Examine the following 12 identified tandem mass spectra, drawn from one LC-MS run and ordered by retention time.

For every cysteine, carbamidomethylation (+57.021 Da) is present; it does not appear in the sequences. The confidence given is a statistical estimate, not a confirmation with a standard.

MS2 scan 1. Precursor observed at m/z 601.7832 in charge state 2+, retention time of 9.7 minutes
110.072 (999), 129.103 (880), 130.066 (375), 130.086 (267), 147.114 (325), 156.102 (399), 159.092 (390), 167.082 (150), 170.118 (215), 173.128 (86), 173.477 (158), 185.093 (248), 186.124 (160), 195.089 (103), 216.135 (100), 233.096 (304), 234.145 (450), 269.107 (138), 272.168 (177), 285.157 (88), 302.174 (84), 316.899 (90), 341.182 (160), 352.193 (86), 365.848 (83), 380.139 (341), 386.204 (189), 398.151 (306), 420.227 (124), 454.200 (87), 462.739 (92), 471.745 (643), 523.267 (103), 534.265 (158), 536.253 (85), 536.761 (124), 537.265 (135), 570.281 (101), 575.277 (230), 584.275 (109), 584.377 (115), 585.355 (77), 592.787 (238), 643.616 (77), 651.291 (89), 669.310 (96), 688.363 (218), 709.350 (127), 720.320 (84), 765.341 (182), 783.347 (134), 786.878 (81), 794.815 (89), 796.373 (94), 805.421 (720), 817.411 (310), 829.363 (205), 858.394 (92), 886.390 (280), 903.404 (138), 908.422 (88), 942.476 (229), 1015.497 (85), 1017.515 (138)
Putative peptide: EMHGK[hydroxyisobutyryl]NWSK
Estimated confidence: strong, 90%
Elemental formula: C52H79N15O16S | Error: -2.6 ppm | Explained intensity: 58% | Cleavages seen: 7 of 8
Annotation: y1 at 147.114, y2 at 234.145, y3 at 420.227, y4 at 534.265, y6 at 805.421, y7 at 942.476, y7^2 at 471.745, y8^2 at 537.265, b3 at 398.151, b5 at 669.310, b6 at 783.347, y1-H2O at 129.103, y1-NH3 at 130.086, y2-H2O at 216.135, y7-H2O^2 at 462.739, b3-H2O at 380.139, b5-H2O at 651.291, b6-H2O at 765.341, a2 at 233.096, p-H2O^2 at 592.787, int HG at 195.089, int MH at 269.107, int GK[hydroxyisobutyryl]N at 386.204, int HGK[hydroxyisobutyryl]N at 523.267, imm(H) at 110.072, imm(W) at 159.092

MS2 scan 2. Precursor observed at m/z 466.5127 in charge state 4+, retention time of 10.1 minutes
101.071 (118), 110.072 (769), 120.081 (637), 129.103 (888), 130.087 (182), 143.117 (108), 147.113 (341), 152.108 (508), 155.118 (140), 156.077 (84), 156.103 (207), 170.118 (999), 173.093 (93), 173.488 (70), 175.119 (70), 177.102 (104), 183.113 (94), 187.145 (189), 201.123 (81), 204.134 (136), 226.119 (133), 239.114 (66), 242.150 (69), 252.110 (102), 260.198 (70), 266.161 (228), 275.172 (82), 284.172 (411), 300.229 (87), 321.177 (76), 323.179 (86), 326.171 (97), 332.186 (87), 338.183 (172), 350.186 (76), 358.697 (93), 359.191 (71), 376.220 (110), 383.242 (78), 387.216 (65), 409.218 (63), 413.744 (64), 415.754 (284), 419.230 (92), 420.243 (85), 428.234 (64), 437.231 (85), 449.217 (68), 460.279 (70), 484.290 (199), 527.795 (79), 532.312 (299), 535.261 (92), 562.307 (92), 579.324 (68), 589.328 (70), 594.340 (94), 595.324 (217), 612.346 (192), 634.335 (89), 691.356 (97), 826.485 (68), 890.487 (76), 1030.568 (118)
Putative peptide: KAPQHTAVGFK[hydroxyisobutyryl]QTVHK
Estimated confidence: strong, 90%
Elemental formula: C84H135N25O23 | Error: +2.9 ppm | Explained intensity: 54% | Cleavages seen: 10 of 15
Annotation: y1 at 147.113, y2 at 284.172, y3 at 383.242, y4 at 484.290, y5 at 612.346, y6 at 826.485, y6^2 at 413.744, y8 at 1030.568, b5 at 562.307, b6^2 at 332.186, b9 at 890.487, y1-H2O at 129.103, y1-NH3 at 130.087, y2-H2O at 266.161, y5-H2O at 594.340, y5-NH3 at 595.324, b2-NH3 at 183.113, b6-H2O^2 at 323.179, b7-H2O^2 at 358.697, b7-NH3^2 at 359.191, b9-NH3^2 at 437.231, int TVH at 338.183, int HTAV at 409.218, int GFK[hydroxyisobutyryl] at 419.230, int PQHTA at 535.261, int PQHTAV at 634.335, imm(Q) at 101.071, imm(H) at 110.072, imm(F) at 120.081

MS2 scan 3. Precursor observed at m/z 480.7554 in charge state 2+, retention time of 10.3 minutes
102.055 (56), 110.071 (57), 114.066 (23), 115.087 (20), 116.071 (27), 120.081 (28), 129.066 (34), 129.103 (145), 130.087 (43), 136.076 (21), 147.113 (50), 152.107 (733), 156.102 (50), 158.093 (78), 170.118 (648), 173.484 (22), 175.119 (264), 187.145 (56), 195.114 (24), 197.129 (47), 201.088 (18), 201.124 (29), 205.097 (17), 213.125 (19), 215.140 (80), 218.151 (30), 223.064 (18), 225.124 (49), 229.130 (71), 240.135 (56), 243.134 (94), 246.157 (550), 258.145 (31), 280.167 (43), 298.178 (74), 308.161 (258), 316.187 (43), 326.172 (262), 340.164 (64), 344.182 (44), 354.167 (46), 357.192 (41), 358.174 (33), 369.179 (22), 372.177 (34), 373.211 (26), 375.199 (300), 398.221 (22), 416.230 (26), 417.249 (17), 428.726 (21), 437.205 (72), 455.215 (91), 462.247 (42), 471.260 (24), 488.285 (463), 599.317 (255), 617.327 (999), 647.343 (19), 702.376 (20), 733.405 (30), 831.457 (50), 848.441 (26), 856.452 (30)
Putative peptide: EK[hydroxyisobutyryl]ELEAR
Estimated confidence: strong, 90%
Elemental formula: C40H69N11O16 | Error: +4.0 ppm | Explained intensity: 56% | Cleavages seen: 6 of 6
Annotation: y1 at 175.119, y2 at 246.157, y3 at 375.199, y4 at 488.285, y5 at 617.327, y6 at 831.457, y6^2 at 416.230, b2 at 344.182, y1-NH3 at 158.093, y2-NH3 at 229.130, y3-H2O at 357.192, y4-NH3 at 471.260, y5-H2O at 599.317, b2-H2O at 326.172, b3-H2O at 455.215, a1 at 102.055, a2 at 316.187, int EA at 201.088, int EL-CO at 215.140, int EL-H2O at 225.124, int EL at 243.134, int ELE-H2O at 354.167, int ELE at 372.177

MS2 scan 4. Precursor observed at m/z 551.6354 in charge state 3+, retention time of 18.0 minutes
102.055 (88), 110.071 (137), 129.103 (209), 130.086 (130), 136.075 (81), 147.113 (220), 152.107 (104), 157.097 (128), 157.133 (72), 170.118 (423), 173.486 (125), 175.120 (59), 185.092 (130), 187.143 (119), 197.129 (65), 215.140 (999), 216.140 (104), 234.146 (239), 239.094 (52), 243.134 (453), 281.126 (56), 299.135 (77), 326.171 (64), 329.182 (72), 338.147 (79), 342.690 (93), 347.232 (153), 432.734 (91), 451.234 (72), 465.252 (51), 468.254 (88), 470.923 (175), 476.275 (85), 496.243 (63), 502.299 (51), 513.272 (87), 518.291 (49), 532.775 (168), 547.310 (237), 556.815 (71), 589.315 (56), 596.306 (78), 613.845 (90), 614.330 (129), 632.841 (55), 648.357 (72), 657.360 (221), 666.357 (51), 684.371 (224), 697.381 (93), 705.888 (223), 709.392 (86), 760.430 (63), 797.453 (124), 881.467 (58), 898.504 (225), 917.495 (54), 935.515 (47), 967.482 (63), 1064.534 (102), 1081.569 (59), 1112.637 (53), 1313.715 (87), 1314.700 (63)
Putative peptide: LEPSNK[hydroxyisobutyryl]TIHAELSK
Estimated confidence: strong, 90%
Elemental formula: C72H121N19O25 | Error: +3.8 ppm | Explained intensity: 68% | Cleavages seen: 12 of 13
Annotation: y1 at 147.113, y2 at 234.146, y3 at 347.232, y4 at 476.275, y5 at 547.310, y6 at 684.371, y6^2 at 342.690, y7 at 797.453, y8 at 898.504, y9 at 1112.637, y9^2 at 556.815, y10^2 at 613.845, y11 at 1313.715, y11^2 at 657.360, y12^2 at 705.888, y12^3 at 470.923, b2 at 243.134, b10^2 at 589.315, y1-H2O at 129.103, y1-NH3 at 130.086, y6-H2O at 666.357, y8-NH3 at 881.467, y11-H2O^2 at 648.357, y12-NH3^2 at 697.381, a2 at 215.140, int PS-CO at 157.097, int PS at 185.092, int PSN-H2O at 281.126, int PSN at 299.135, int NK[hydroxyisobutyryl] at 329.182, int HAE at 338.147, int IHAE at 451.234, int PSNK[hydroxyisobutyryl] at 513.272, imm(E) at 102.055, imm(H) at 110.071

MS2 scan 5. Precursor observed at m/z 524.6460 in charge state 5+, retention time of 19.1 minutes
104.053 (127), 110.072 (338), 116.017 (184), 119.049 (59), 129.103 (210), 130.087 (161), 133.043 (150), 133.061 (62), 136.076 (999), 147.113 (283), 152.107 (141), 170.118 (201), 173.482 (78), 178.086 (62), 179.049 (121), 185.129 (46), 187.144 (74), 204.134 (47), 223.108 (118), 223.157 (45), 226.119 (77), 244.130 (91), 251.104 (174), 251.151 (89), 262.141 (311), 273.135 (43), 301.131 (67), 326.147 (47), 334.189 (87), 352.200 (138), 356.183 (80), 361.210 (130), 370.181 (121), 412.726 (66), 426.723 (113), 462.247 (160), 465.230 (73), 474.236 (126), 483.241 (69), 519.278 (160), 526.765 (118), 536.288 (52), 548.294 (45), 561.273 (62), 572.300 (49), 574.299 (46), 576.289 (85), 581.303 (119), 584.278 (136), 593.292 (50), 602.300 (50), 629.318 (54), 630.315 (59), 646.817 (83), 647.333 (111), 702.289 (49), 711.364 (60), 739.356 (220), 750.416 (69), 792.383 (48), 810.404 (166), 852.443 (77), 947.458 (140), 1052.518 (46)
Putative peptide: YSTHLHLAEDCMK[hydroxyisobutyryl]HYQGTVDK
Estimated confidence: strong, 90%
Elemental formula: C113H171N31O37S2 | Error: +1.6 ppm | Explained intensity: 74% | Cleavages seen: 15 of 20
Annotation: y1 at 147.113, y2 at 262.141, y3 at 361.210, y5 at 519.278, y6 at 647.333, y7 at 810.404, y8 at 947.458, y8^2 at 474.236, y9^2 at 581.303, y10^2 at 646.817, b2 at 251.104, b5 at 602.300, b6 at 739.356, b6^2 at 370.181, b7 at 852.443, b7^2 at 426.723, b9 at 1052.518, b9^2 at 526.765, b10^2 at 584.278, y1-H2O at 129.103, y1-NH3 at 130.087, y2-H2O at 244.130, y6-NH3 at 630.315, y7-H2O at 792.383, y8-H2O^2 at 465.230, y9-H2O^2 at 572.300, a2 at 223.108, a5 at 574.299, a6 at 711.364, int LA at 185.129, int HL-CO at 223.157, int HL at 251.151, int HY-CO at 273.135, int HY at 301.131, int STH at 326.147, int K[hydroxyisobutyryl]H at 352.200, int MK[hydroxyisobutyryl]H at 483.241, imm(M) at 104.053, imm(H) at 110.072, imm(C(cam)) at 133.043, imm(Y) at 136.076

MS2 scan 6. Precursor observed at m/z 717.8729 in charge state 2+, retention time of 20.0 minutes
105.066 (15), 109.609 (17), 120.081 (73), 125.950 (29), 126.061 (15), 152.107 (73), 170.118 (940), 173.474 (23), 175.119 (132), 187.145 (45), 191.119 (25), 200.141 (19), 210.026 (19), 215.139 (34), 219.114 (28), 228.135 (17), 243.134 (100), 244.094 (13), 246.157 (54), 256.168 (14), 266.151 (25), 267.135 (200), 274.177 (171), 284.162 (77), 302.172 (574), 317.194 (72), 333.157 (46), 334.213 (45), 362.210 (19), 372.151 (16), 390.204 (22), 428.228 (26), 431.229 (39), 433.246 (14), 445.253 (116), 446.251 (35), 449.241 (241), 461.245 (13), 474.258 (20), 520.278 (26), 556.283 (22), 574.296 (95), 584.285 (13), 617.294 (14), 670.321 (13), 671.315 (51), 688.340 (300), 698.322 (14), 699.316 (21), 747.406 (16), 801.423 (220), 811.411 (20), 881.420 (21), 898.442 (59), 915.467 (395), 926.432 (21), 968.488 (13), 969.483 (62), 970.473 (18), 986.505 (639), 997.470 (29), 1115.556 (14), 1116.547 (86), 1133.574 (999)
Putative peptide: SK[hydroxyisobutyryl]FANLNEQAAR
Estimated confidence: strong, 90%
Elemental formula: C61H99N19O21 | Error: +3.5 ppm | Explained intensity: 73% | Cleavages seen: 10 of 11
Annotation: y1 at 175.119, y2 at 246.157, y3 at 317.194, y4 at 445.253, y5 at 574.296, y6 at 688.340, y7 at 801.423, y8 at 915.467, y9 at 986.505, y10 at 1133.574, b2 at 302.172, b3 at 449.241, b4 at 520.278, b6 at 747.406, b7^2 at 431.229, y4-NH3 at 428.228, y5-H2O at 556.283, y6-NH3 at 671.315, y8-NH3 at 898.442, y9-H2O at 968.488, y9-NH3 at 969.483, y10-H2O at 1115.556, y10-NH3 at 1116.547, b2-H2O at 284.162, b5-NH3 at 617.294, a2 at 274.177, int FA-CO at 191.119, int NL-CO at 200.141, int FA at 219.114, int NL at 228.135, int NE at 244.094, int FAN at 333.157, int K[hydroxyisobutyryl]F-CO at 334.213, int K[hydroxyisobutyryl]F at 362.210, int NEQ at 372.151, int K[hydroxyisobutyryl]FA at 433.246, imm(F) at 120.081

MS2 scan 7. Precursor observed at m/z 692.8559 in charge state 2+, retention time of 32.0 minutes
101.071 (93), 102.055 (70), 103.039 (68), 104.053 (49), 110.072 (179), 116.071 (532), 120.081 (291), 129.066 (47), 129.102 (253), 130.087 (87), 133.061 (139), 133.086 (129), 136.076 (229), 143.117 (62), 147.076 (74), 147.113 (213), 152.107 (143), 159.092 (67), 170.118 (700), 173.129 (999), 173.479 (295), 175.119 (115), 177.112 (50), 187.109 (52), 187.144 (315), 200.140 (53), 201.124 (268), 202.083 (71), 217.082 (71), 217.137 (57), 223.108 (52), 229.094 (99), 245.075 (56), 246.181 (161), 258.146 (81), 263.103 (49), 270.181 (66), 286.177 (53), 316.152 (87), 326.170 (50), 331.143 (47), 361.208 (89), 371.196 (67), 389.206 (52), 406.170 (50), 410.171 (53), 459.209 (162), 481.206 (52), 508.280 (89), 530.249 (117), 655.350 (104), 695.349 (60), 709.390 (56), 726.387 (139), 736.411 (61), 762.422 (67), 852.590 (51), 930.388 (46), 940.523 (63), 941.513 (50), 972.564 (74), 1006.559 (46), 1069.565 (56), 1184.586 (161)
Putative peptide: TVDEK[hydroxyisobutyryl]AFFDVK
Estimated confidence: strong, 90%
Elemental formula: C64H97N13O21 | Error: +3.6 ppm | Explained intensity: 42% | Cleavages seen: 9 of 10
Annotation: y1 at 147.113, y2 at 246.181, y3 at 361.208, y4 at 508.280, y5 at 655.350, y6 at 726.387, y7 at 940.523, y8 at 1069.565, y9 at 1184.586, b2 at 201.124, b3 at 316.152, y1-H2O at 129.102, y1-NH3 at 130.087, a2 at 173.129, int FFD at 410.171, int DEK[hydroxyisobutyryl] at 459.209, int DEK[hydroxyisobutyryl]A at 530.249, imm(E) at 102.055, imm(F) at 120.081

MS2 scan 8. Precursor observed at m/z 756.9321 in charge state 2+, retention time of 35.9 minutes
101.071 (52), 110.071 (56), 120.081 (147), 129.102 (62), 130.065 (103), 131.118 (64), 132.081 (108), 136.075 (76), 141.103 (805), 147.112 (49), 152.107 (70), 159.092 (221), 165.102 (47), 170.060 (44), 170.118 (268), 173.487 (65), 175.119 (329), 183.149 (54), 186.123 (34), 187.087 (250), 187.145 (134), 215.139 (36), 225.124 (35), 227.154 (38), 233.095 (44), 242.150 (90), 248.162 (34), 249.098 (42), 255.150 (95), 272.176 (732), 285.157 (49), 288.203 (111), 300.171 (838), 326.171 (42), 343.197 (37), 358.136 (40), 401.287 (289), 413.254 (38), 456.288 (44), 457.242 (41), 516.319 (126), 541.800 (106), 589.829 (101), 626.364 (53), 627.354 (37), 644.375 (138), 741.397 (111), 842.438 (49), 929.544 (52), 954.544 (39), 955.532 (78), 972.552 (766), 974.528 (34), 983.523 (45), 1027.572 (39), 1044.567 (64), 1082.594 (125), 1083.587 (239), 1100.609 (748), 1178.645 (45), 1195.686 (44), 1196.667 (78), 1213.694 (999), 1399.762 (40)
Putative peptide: LWLQK[hydroxyisobutyryl]NQDLLR
Estimated confidence: strong, 90%
Elemental formula: C69H113N19O19 | Error: +2.4 ppm | Explained intensity: 66% | Cleavages seen: 9 of 10
Annotation: y1 at 175.119, y2 at 288.203, y3 at 401.287, y4 at 516.319, y5 at 644.375, y7 at 972.552, y8 at 1100.609, y9 at 1213.694, y10 at 1399.762, b2 at 300.171, b3 at 413.254, y5-H2O at 626.364, y5-NH3 at 627.354, y6-NH3 at 741.397, y7-H2O at 954.544, y7-NH3 at 955.532, y8-H2O at 1082.594, y8-NH3 at 1083.587, y8-H2O^2 at 541.800, y9-H2O at 1195.686, y9-NH3 at 1196.667, a2 at 272.176, int LQ at 242.150, int QK[hydroxyisobutyryl] at 343.197, int NQD at 358.136, int QK[hydroxyisobutyryl]N at 457.242, imm(Q) at 101.071, imm(W) at 159.092

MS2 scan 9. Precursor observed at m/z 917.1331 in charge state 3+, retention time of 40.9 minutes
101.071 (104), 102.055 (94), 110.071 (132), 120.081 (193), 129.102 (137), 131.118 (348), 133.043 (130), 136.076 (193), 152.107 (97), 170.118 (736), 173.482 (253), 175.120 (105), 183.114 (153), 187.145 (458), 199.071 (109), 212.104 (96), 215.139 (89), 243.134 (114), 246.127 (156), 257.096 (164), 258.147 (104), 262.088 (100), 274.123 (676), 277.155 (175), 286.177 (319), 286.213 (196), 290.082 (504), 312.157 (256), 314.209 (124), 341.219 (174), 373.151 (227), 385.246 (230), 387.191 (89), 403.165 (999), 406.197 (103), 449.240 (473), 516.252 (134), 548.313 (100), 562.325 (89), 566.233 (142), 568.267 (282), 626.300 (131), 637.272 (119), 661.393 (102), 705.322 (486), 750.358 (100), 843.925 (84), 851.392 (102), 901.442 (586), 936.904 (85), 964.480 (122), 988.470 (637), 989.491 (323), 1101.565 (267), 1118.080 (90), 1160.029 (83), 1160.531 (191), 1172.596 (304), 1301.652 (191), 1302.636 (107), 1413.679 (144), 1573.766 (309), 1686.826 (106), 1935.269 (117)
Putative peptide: ICELYAK[hydroxyisobutyryl]VLGSQEALSPVHYEEK
Estimated confidence: strong, 90%
Elemental formula: C123H193N29O40S | Error: +3.4 ppm | Explained intensity: 65% | Cleavages seen: 14 of 22
Annotation: y4 at 568.267, y5 at 705.322, y7 at 901.442, y8 at 988.470, y9 at 1101.565, y10 at 1172.596, y11 at 1301.652, y14 at 1573.766, y15 at 1686.826, y15^2 at 843.925, b2 at 274.123, b3 at 403.165, b4 at 516.252, b6 at 750.358, b7 at 964.480, y1-H2O at 129.102, y2-H2O at 258.147, y3-H2O at 387.191, a2 at 246.127, int EL-CO at 215.139, int EL at 243.134, int CE-CO at 262.088, int LY at 277.155, int AK[hydroxyisobutyryl] at 286.177, int K[hydroxyisobutyryl]V-CO at 286.213, int CE at 290.082, int K[hydroxyisobutyryl]V at 314.209, int AK[hydroxyisobutyryl]V at 385.246, int ELY at 406.197, int YAK[hydroxyisobutyryl] at 449.240, int YAK[hydroxyisobutyryl]V at 548.313, int LYAK[hydroxyisobutyryl] at 562.325, int CELY at 566.233, imm(Q) at 101.071, imm(E) at 102.055, imm(H) at 110.071, imm(C(cam)) at 133.043, imm(Y) at 136.076

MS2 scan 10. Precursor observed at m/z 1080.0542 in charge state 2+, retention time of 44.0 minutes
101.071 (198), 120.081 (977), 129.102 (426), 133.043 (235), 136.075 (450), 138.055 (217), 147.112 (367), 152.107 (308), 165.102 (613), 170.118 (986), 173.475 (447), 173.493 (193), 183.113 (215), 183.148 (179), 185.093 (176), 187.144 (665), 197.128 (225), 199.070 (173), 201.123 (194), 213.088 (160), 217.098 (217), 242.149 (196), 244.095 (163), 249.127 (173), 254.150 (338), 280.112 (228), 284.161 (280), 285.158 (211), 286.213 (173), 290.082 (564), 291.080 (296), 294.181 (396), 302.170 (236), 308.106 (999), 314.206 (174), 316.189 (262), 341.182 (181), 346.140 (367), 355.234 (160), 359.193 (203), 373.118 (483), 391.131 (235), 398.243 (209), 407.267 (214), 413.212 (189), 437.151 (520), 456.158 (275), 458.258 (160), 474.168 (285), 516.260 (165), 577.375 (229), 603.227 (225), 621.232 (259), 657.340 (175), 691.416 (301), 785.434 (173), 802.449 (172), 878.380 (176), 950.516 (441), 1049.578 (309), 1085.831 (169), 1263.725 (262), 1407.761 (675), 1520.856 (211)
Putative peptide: FCETTIGSK[hydroxyisobutyryl]VMQNGLLFK
Estimated confidence: strong, 90%
Elemental formula: C96H155N23O29S2 | Error: +6.3 ppm | Explained intensity: 48% | Cleavages seen: 12 of 17
Annotation: y1 at 147.112, y2 at 294.181, y3 at 407.267, y5 at 577.375, y6 at 691.416, y8 at 950.516, y9 at 1049.578, y10 at 1263.725, y12 at 1407.761, y13 at 1520.856, b2 at 308.106, b3 at 437.151, y1-H2O at 129.102, y7-NH3 at 802.449, b5-H2O at 621.232, b8-H2O at 878.380, a2 at 280.112, int NGL at 285.158, int TTI at 316.189, int GSK[hydroxyisobutyryl]-H2O at 341.182, int GSK[hydroxyisobutyryl] at 359.193, int CET-H2O at 373.118, int CET at 391.131, int NGLL at 398.243, imm(Q) at 101.071, imm(F) at 120.081, imm(C(cam)) at 133.043

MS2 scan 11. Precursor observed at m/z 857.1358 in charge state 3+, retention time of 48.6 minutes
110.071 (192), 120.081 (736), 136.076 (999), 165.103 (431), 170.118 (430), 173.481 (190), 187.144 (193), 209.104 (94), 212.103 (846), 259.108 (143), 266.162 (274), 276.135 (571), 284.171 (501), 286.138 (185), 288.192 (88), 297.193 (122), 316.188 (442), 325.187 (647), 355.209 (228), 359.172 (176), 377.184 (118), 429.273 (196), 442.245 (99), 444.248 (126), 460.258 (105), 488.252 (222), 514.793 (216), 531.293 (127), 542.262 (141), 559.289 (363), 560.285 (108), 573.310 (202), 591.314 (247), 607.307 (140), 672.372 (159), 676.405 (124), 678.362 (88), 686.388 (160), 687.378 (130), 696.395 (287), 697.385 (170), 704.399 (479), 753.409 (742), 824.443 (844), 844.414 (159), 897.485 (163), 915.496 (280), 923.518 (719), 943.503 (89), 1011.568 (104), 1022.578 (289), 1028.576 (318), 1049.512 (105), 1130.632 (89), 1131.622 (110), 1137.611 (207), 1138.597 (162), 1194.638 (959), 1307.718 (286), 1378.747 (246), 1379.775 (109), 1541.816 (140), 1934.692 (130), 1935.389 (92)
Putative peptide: FQTK[hydroxyisobutyryl]IPNIYAIGDVVAGPMLAHK
Estimated confidence: strong, 90%
Elemental formula: C119H189N29O32S | Error: +3.2 ppm | Explained intensity: 79% | Cleavages seen: 17 of 22
Annotation: y2 at 284.171, y3 at 355.209, y6 at 696.395, y7 at 753.409, y8 at 824.443, y9 at 923.518, y10 at 1022.578, y11 at 1137.611, y12 at 1194.638, y13 at 1307.718, y14 at 1378.747, y15 at 1541.816, b2 at 276.135, b3 at 377.184, b4 at 591.314, b5 at 704.399, b7 at 915.496, b8 at 1028.576, b8^2 at 514.793, y2-H2O at 266.162, b2-NH3 at 259.108, b3-H2O at 359.172, b4-H2O at 573.310, b5-H2O at 686.388, b5-NH3 at 687.378, b7-H2O at 897.485, a5 at 676.405, int AH at 209.104, int PN at 212.103, int TK[hydroxyisobutyryl]-CO at 288.192, int TK[hydroxyisobutyryl] at 316.188, int IPN at 325.187, int TK[hydroxyisobutyryl]I at 429.273, int QTK[hydroxyisobutyryl] at 444.248, int PNIY at 488.252, int PNIYA at 559.289, int PNIYAI at 672.372, imm(H) at 110.071, imm(F) at 120.081, imm(Y) at 136.076

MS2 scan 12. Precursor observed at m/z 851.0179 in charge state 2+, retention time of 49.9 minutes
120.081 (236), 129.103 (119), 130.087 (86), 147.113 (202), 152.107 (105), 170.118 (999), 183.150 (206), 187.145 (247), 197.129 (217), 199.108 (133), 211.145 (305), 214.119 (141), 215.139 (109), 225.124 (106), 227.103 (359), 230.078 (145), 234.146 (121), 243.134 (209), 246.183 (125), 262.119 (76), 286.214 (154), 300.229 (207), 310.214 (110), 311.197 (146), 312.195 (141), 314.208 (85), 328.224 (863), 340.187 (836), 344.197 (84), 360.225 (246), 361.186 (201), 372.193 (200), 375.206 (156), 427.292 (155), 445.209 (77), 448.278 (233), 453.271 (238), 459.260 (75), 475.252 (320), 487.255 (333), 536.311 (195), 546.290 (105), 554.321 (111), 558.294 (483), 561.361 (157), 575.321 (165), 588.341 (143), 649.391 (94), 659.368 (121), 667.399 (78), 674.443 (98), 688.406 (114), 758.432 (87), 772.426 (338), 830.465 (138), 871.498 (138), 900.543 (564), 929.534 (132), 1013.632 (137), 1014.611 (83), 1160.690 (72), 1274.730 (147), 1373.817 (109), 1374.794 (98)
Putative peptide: LK[hydroxyisobutyryl]VNFLPEIITLSK
Estimated confidence: strong, 90%
Elemental formula: C81H137N17O22 | Error: +5.2 ppm | Explained intensity: 45% | Cleavages seen: 10 of 13
Annotation: y1 at 147.113, y2 at 234.146, y4 at 448.278, y5 at 561.361, y6 at 674.443, y8 at 900.543, y9 at 1013.632, y10 at 1160.690, y11 at 1274.730, y12 at 1373.817, b2 at 328.224, b3 at 427.292, b5 at 688.406, y1-H2O at 129.103, y1-NH3 at 130.087, b2-H2O at 310.214, b2-NH3 at 311.197, a2 at 300.229, int LPE at 340.187, int VNF at 361.186, int NFL at 375.206, int LPEI at 453.271, int FLPE at 487.255, int PEIIT at 554.321, int K[hydroxyisobutyryl]VNF at 575.321, imm(F) at 120.081

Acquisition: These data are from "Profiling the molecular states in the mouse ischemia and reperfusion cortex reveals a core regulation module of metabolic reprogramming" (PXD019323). The sample analysed here came from Mus musculus. Digested with trypsin. Setup: Q Exactive Plus, HCD.